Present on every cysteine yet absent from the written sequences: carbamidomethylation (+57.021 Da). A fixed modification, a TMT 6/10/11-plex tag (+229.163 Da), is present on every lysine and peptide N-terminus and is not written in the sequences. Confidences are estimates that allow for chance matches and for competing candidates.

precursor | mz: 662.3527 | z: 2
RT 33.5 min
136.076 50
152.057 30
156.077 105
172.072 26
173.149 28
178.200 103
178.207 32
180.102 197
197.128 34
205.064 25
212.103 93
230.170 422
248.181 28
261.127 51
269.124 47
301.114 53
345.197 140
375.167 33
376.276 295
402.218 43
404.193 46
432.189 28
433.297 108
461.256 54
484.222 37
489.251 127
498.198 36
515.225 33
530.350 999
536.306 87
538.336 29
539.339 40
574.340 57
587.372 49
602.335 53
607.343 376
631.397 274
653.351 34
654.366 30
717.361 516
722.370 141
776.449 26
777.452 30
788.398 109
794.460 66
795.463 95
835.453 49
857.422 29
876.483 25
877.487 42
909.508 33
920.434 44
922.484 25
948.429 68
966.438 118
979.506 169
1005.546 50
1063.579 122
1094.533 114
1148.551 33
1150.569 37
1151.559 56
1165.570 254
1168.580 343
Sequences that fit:
  DGSIDACK 0.99
Modifications: only the fixed ones | Error: +0.2 ppm | Explained intensity: 41% | Protein: Complement factor I (Cfi, Q61129) | Location: 535-542 | Residues whose order the peaks leave open: none
Marked peaks:
136.076 50 "unknown"
152.057 30 "unknown"
156.077 105 "unknown"
172.072 26 "unknown"
173.149 28 "unknown"
178.200 103 "unknown"
178.207 32 "unknown"
180.102 197 "unknown"
197.128 34 "unknown"
205.064 25 "unknown"
212.103 93 "unknown"
230.170 422 "cleaved tag"
248.181 28 "unknown"
261.127 51 "unknown"
269.124 47 "unknown"
301.114 53 "unknown"
345.197 140 "b1"
375.167 33 "unknown"
376.276 295 "y1"
402.218 43 "b2"
404.193 46 "unknown"
432.189 28 "unknown"
433.297 108 "unknown"
461.256 54 "a3"
484.222 37 "unknown"
489.251 127 "b3"
498.198 36 "unknown"
515.225 33 "unknown"
530.350 999 "unknown"
536.306 87 "y2"
538.336 29 "unknown"
539.339 40 "unknown"
574.340 57 "a4"
587.372 49 "unknown"
602.335 53 "b4"
607.343 376 "y3"
631.397 274 "unknown"
653.351 34 "p-18^2"
654.366 30 "unknown"
717.361 516 "b5"
722.370 141 "y4"
776.449 26 "unknown"
777.452 30 "unknown"
788.398 109 "b6"
794.460 66 "unknown"
795.463 95 "unknown"
835.453 49 "y5"
857.422 29 "unknown"
876.483 25 "unknown"
877.487 42 "unknown"
909.508 33 "unknown"
920.434 44 "a7"
922.484 25 "y6"
948.429 68 "b7"
966.438 118 "unknown"
979.506 169 "y7"
1005.546 50 "unknown"
1063.579 122 "unknown"
1094.533 114 "unknown"
1148.551 33 "unknown"
1150.569 37 "unknown"
1151.559 56 "unknown"
1165.570 254 "unknown"
1168.580 343 "unknown"

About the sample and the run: The sample under study is from Mus musculus. Protease for the digest: trypsin. Instrument: Orbitrap Fusion Lumos, HCD.